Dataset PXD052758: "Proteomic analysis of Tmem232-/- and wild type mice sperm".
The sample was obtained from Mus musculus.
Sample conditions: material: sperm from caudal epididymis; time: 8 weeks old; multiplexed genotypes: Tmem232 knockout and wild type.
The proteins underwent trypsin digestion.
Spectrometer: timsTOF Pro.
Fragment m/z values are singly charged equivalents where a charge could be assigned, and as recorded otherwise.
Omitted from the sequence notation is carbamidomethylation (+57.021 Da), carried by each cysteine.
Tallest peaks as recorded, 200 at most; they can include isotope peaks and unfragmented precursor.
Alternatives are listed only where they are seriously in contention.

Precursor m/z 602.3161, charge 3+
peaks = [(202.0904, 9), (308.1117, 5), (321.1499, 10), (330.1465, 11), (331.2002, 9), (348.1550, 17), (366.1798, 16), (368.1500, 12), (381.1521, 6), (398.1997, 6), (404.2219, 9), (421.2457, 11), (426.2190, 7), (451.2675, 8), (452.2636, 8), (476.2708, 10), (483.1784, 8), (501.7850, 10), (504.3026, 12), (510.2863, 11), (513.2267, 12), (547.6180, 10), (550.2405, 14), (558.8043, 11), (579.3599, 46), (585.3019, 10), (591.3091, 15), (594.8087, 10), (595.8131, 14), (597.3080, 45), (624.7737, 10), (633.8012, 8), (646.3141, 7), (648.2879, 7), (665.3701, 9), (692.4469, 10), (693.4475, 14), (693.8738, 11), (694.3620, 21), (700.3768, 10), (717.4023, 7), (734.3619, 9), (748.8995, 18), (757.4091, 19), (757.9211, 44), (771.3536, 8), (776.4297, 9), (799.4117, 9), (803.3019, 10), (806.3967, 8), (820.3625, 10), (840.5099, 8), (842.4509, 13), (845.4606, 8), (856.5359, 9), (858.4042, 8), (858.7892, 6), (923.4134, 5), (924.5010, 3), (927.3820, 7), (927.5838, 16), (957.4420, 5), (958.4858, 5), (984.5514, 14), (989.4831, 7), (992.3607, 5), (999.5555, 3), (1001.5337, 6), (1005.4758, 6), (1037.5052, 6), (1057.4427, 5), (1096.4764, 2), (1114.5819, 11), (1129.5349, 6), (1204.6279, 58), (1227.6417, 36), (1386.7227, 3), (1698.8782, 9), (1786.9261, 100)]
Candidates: {"QYKGTIDCFLKIYR": "99%"}
Mods: only the fixed ones; Calculated mass: 1803.9342 Da; Mass error: -4.3 ppm; Cleavages seen: 7 of 13; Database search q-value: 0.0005; Taxon: Mus musculus; Precursor neutral mass: 1803.926 Da
Peak annotations: 321.1499 y2-NH3, 451.2675 y3, 579.3599 y4, 692.4469 y5, 748.8995 y12-NH3 2+, 757.4091 y12 2+, 806.3967 b7, 999.5555 y7, 1096.4764 b9-NH3, 1114.5819 y8, 1227.6417 y9